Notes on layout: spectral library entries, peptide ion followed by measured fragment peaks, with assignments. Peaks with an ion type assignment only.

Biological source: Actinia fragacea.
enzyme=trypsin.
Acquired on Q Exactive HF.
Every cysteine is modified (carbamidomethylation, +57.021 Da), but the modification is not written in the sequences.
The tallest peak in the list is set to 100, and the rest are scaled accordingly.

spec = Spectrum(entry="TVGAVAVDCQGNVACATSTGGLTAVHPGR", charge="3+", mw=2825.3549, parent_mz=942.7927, m_z=[173.128, 175.119, 183.112, 201.123, 228.134, 242.149, 258.144, 299.171, 311.170, 329.195, 400.253, 410.237, 428.249, 466.250, 481.277, 499.285, 580.343, 598.351, 636.356, 720.371, 737.400, 907.504, 964.528, 1057.494, 1057.993, 1065.574, 1115.010, 1115.505, 1152.601, 1164.538, 1165.039, 1200.057, 1200.559, 1253.650, 1313.615, 1324.685, 1484.727, 1555.752], I=[91, 18, 12, 51, 29, 12, 42, 24, 24, 85, 14, 26, 24, 76, 32, 19, 13, 12, 14, 14, 24, 10, 27, 17, 32, 21, 37, 70, 26, 22, 47, 47, 100, 30, 13, 15, 20, 35], ion=["a2", "y1", "b2-H2O", "b2", "int(VGA)", "int(AVA)", "b3", "int(GAVA)", "b4-H2O", "y3", "a5", "b5-H2O", "b5", "y4", "b6-H2O", "b6", "b7-H2O", "b7", "y6", "y7-NH3", "y7", "y9", "y10", "y21^2", "y21^2+i", "y11", "y22^2", "y22^2+i", "y12", "y23^2", "y23^2+i", "y24^2", "y24^2+i", "y13", "y27^2", "y14", "y15", "y16"])
Certainty: 99%

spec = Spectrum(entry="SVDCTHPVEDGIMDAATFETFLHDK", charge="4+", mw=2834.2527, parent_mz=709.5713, m_z=[104.053, 110.071, 120.080, 159.112, 169.132, 187.107, 197.127, 221.127, 247.074, 249.122, 262.138, 277.117, 318.110, 399.196, 435.233, 512.279, 514.167, 569.277, 659.350, 760.395, 889.436, 1036.505, 1137.551, 1197.477, 1208.588, 1279.620, 1394.655, 1525.683], I=[18, 5, 16, 100, 3, 18, 4, 3, 8, 6, 5, 6, 5, 14, 7, 7, 6, 4, 3, 11, 12, 18, 15, 7, 11, 4, 8, 4], ion=["Imm-M", "Imm-H", "Imm-F", "a2", "int(PV-CO)", "b2", "int(PV)", "int(TF-CO)", "int(MD)", "int(TF)", "y2", "int(FE)", "int(MDA)", "y3", "int(THPV)", "y4", "int(DCTH)", "y9^2", "y5", "y6", "y7", "y8", "y9", "b11", "y10", "y11", "y12", "y13"])
Certainty: 99%

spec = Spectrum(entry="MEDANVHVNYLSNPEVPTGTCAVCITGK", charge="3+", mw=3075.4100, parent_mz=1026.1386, m_z=[129.102, 136.075, 186.122, 199.106, 204.133, 212.102, 227.101, 298.174, 305.180, 326.171, 578.294, 587.247, 632.801, 687.307, 735.820, 748.393, 795.376, 797.315, 848.860, 896.392, 908.423, 1010.426, 1066.488, 1167.538, 1173.491, 1246.568, 1247.582, 1264.598, 1286.569, 1287.582, 1355.590, 1363.655, 1469.628, 1470.634, 1487.649, 1488.654, 1812.797, 1813.807], I=[13, 8, 9, 10, 5, 8, 48, 7, 10, 22, 15, 5, 31, 13, 8, 6, 7, 8, 9, 15, 9, 12, 10, 10, 16, 7, 8, 100, 10, 14, 10, 9, 10, 14, 19, 24, 6, 10], ion=["y1-H2O", "Imm-Y", "y2-H2O", "int(PT)", "y2", "int(NP)", "int(PE)", "int(VPT)", "y3", "int(PEV)", "y5", "b10^2", "y12^2", "b12^2", "b13-NH3^2", "y7", "y15^2", "b7", "b15-NH3^2", "b8", "y8", "b9", "y10", "y11", "b10", "y12-H2O", "y12-NH3", "y12", "b11", "b11+i", "b12-H2O", "y13", "b13-H2O", "b13-NH3", "b13", "b13+i", "b16", "b16+i"])
Certainty: 99%

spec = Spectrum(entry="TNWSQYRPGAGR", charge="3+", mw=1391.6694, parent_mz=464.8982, m_z=[101.071, 136.075, 159.091, 175.118, 199.070, 216.097, 388.710, 444.223, 452.738, 457.249, 496.254, 589.293, 637.801, 646.315], I=[13, 34, 32, 27, 12, 29, 14, 10, 21, 28, 81, 100, 16, 20], ion=["Imm-Q", "Imm-Y", "Imm-W", "y1", "b2-NH3", "b2", "y7^2", "y8-NH3^2", "y8^2", "y5", "y9^2", "y10^2", "y11-NH3^2", "y11^2"])
Certainty: 99%